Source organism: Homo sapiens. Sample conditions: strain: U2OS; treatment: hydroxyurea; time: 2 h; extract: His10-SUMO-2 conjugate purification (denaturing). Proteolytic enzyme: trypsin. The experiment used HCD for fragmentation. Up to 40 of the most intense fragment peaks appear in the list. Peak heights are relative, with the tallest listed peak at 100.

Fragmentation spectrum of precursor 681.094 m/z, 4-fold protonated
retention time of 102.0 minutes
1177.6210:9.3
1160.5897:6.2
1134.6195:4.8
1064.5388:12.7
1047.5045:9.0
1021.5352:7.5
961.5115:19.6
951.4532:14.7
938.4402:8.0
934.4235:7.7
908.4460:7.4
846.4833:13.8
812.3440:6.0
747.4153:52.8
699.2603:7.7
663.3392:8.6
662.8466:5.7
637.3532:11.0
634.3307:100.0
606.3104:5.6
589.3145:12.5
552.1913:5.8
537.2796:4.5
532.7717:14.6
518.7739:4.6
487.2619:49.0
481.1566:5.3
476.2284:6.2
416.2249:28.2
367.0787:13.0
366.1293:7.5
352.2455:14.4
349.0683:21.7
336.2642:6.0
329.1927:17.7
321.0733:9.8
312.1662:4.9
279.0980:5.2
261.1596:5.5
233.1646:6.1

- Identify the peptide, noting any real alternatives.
  (+43.01)-HADKEDLVILFADSYDVLFASGPR, probability 0.99

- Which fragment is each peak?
  - internal LF-CO, 233.1646
- internal LF, 261.1596
- internal YD, 279.0980
- y3-NH3+, 312.1662
- y3+, 329.1927
- internal DSY, 366.1293
- y4+, 416.2249
- b8++, 476.2284
- internal DSYD, 481.1566
- y5+, 487.2619
- b9++, 532.7717
- b10++, 589.3145
- y11++, 606.3104
- y6+, 634.3307
- b11++, 662.8466
- y7+, 747.4153
- y8+, 846.4833
- b8-NH3+, 934.4235
- b16++, 938.4402
- b8+, 951.4532
- y9+, 961.5115
- b9-NH3+, 1047.5045
- b9+, 1064.5388
- b10-NH3+, 1160.5897
- b10+, 1177.6210

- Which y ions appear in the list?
  y3, y4, y5, y6, y7, y8, y9 and y11.